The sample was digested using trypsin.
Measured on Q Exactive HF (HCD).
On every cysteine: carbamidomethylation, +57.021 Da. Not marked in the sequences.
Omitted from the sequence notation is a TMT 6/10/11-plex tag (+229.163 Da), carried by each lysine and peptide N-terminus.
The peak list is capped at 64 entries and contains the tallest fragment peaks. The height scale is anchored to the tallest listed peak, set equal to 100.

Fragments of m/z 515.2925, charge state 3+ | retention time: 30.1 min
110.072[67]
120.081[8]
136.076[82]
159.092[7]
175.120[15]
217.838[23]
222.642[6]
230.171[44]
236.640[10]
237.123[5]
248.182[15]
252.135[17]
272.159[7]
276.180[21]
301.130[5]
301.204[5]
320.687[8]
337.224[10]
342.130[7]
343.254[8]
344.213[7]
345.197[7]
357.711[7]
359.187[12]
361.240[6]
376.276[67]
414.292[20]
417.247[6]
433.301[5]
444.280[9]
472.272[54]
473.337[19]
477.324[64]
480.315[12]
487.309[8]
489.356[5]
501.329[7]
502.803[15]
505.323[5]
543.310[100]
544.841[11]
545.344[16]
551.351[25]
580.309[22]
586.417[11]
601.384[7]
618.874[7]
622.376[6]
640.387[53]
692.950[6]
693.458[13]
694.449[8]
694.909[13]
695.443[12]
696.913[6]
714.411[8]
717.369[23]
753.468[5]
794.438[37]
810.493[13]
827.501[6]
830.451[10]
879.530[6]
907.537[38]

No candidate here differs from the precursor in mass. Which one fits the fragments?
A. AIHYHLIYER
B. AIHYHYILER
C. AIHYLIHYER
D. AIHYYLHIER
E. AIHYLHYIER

E. Count the b and y ions that match: 9 for A, 9 for B, 11 for C, 9 for D and 13 for E.

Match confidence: 0.99
Fragment annotation:
110.072 → imm(H)
136.076 → imm(Y)
175.120 → y1
230.171 → intact tag
276.180 → b3(2+)
301.204 → b1
357.711 → b4(2+)
359.187 → y5(2+)
414.292 → b2
417.247 → y3
551.351 → b3
580.309 → y4
714.411 → b4
717.369 → y5
827.501 → b5
830.451 → y6